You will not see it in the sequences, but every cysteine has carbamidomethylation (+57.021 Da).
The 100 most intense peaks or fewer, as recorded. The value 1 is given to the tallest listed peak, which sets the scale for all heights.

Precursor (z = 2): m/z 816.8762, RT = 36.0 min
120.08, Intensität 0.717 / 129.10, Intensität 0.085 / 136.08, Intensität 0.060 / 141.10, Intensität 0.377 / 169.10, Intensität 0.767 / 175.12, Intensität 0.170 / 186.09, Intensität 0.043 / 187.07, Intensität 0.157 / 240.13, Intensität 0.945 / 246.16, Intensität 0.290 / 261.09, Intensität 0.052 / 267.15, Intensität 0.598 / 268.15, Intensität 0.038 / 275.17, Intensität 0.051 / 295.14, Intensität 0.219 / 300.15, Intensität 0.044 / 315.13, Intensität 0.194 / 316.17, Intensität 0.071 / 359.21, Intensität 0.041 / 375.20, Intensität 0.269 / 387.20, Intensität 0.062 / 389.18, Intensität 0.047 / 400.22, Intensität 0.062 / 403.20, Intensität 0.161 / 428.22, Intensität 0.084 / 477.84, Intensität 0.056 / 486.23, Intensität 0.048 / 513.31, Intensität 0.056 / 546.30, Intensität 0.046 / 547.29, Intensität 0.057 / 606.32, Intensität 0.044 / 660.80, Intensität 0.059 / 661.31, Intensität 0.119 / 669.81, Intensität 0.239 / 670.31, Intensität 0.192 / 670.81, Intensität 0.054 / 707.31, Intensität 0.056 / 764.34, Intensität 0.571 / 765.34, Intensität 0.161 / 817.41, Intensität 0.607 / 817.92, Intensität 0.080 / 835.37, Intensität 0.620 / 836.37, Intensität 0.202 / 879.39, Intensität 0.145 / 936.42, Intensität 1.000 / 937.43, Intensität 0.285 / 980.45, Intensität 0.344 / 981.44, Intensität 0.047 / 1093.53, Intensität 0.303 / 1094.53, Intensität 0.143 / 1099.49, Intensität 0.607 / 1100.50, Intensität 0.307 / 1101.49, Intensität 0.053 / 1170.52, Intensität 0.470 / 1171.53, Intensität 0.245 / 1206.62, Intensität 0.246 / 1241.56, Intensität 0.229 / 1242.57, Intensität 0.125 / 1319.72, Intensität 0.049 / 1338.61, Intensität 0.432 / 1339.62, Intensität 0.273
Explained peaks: 175.12 [y1 +R], 246.16 [y2 +A], 375.20 [y3 +E], 547.29 [y5 +TA], 764.34 [y7 +GC], 835.37 [y8 +A], 936.42 [y9 +T], 1099.49 [y10 +Y], 1170.52 [y11 +A], 1241.56 [y12 +A], 1338.61 [y13 +P], 669.81 [y13++], 295.14 [b2 +FF], 660.80 [y13-H2O++], 267.15 [a2], 141.10 [internal PA-CO], 169.10 [internal PA], 240.13 [internal PAA], 316.17 [internal FPA], 387.20 [internal FPAA], 403.20 [internal PAAY], 120.08 [immonium F], 136.08 [immonium Y], 268.15 [a2 isotope], 765.34 [y7 isotope], 836.37 [y8 isotope], 937.43 [y9 isotope], 1100.50 [y10 isotope], 1171.53 [y11 isotope], 1242.57 [y12 isotope], 1339.62 [y13 isotope]
ID: FFPAAYTAGCTAEAR (prob. 99%)
Mods: only the fixed ones; Molecular formula: C73H105N19O22S; Calculated monoisotopic mass: 1631.7402 Da; Precursor mass error: -1.5 ppm; Share of listed intensity explained: 75%; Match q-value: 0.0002; Protein: thioredoxin-dependent peroxiredoxin (CCNA_01745, A0A0H3C7B2); Location: 60-74; Taxon: Caulobacter vibrioides; Observed mass: 1631.738 Da; Residues whose order the peaks leave open: G9-C10, T11-A12

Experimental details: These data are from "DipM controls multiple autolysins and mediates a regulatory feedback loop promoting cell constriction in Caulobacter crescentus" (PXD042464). Organism(s): Caulobacter vibrioides. Sample conditions: strain: NA1000 derivative; material: cells; extract: anti-FLAG co-immunoprecipitation after formaldehyde crosslinking. Digestion of the proteins employed trypsin. How were the spectra acquired? On Q Exactive Plus, using HCD.